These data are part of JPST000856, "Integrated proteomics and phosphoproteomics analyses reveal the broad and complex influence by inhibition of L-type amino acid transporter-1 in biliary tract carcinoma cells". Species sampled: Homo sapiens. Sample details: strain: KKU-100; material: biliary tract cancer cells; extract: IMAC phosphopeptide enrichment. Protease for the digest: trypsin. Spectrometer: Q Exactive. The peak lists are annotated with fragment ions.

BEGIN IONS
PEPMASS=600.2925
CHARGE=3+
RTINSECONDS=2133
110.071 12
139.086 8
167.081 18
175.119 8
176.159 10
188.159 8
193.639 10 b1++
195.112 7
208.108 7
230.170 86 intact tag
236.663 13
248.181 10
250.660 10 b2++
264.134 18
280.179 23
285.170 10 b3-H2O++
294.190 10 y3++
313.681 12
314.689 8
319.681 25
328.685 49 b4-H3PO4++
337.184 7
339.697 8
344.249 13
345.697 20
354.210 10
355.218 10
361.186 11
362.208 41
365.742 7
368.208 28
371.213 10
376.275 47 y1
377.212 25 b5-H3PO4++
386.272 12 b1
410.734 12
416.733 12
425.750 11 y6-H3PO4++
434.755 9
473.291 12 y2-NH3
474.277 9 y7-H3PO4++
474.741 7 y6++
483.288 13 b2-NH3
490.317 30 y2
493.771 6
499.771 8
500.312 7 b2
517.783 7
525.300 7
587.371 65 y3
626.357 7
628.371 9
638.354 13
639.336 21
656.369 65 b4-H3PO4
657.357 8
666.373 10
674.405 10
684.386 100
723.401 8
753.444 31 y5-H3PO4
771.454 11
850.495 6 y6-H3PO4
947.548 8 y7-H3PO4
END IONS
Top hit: (+229.16)-RNSS(+79.97)PPPS(+79.97)PNK(+229.16) [70%]; alternatively (+229.16)-RNS(+79.97)SPPPS(+79.97)PNK(+229.16) [30%]
Same sequence; the site is what is uncertain.
From protein: Plasma membrane calcium-transporting ATPase 1 (ATP2B1, P20020)
Position in protein: 1175-1185
Taxon: Homo sapiens